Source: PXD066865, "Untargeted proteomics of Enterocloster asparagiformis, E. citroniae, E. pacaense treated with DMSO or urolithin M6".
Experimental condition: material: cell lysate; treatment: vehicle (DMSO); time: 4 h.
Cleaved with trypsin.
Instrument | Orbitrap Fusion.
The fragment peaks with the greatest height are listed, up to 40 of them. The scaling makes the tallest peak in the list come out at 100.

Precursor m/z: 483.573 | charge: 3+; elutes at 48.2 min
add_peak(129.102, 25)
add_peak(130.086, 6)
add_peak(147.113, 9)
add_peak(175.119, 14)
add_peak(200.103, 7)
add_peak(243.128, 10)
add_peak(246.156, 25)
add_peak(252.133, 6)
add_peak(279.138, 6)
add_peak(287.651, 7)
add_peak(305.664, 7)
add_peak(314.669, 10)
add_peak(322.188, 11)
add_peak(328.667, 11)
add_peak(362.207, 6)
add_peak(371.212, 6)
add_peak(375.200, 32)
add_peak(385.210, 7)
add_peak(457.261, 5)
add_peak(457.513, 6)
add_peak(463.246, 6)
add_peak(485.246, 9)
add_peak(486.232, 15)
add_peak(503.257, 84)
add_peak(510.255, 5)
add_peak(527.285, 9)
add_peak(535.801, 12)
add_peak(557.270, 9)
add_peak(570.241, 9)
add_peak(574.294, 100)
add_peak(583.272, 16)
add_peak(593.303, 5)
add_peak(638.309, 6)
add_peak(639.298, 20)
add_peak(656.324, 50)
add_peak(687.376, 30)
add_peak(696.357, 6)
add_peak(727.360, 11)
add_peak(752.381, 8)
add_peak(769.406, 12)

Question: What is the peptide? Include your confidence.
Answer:
- [Acetyl]-M[Oxidation]KSDIEIAQEAR, high, 95%

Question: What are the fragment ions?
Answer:
m/z 175.119: y1
m/z 200.103: internal AQ
m/z 243.128: y4-H2O^2
m/z 246.156: y2
m/z 252.133: y4^2
m/z 279.138: y5-NH3^2
m/z 287.651: y5^2
m/z 375.200: y3
m/z 485.246: y4-H2O
m/z 486.232: y4-NH3
m/z 503.257: y4
m/z 557.270: y5-NH3
m/z 574.294: y5
m/z 687.376: y6

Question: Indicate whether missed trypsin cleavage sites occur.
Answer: Count: 1. Location: after K2.

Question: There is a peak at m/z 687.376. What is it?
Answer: m/z 687.376 is due to y6, that is, the last 6 residues (IAQEAR), charge 1+.

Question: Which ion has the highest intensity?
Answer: m/z 574.294 is labelled y5, which refers to the last 5 residues (AQEAR), charge 1+.

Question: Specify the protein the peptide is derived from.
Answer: Formate--tetrahydrofolate ligase (fhs, C0D989, [Clostridium] asparagiforme), residues 1 to 12.